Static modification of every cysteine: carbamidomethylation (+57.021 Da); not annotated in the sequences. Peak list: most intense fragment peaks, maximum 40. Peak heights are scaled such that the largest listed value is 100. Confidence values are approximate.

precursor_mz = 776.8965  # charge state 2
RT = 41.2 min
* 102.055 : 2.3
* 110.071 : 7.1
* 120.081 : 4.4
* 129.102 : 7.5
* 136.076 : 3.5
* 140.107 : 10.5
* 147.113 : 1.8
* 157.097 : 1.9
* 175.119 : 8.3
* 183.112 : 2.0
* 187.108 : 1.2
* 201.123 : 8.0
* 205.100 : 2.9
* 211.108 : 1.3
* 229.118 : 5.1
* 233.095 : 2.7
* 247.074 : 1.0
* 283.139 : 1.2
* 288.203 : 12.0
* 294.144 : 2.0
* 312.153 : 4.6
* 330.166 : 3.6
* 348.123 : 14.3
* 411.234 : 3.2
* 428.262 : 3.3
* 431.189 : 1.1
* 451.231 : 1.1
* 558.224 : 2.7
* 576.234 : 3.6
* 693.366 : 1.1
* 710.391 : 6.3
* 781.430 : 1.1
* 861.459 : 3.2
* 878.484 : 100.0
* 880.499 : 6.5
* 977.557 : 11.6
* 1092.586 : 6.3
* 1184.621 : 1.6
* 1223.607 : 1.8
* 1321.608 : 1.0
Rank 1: EVTMDVPAPNAPGVR
Estimated probability: 99%
Mods: none
Molecular formula: C66H109N19O22S
Share of listed intensity explained: 79%
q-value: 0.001
Observed mass: 1551.778 Da
Order taken from the database: E1-V2, P9-A11, P12-V14
Annotation: 102.055 = a1, 129.102 = internal GV-CO, 157.097 = internal GV, 175.119 = y1, 201.123 = a2, 205.100 = internal TM-CO, 211.108 = b2-H2O, 229.118 = b2, 233.095 = internal TM, 247.074 = internal MD, 283.139 = internal APN, 312.153 = b3-H2O, 330.166 = b3, 348.123 = internal TMD, 411.234 = y4-NH3, 428.262 = y4, 451.231 = internal PAPNA, 558.224 = b5-H2O, 576.234 = b5, 693.366 = y7-NH3, 710.391 = y7, 781.430 = y8, 861.459 = y9-NH3, 878.484 = y9, 977.557 = y10, 1092.586 = y11, 1223.607 = y12

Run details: enzyme=trypsin. Note that the instrument was Q Exactive HF.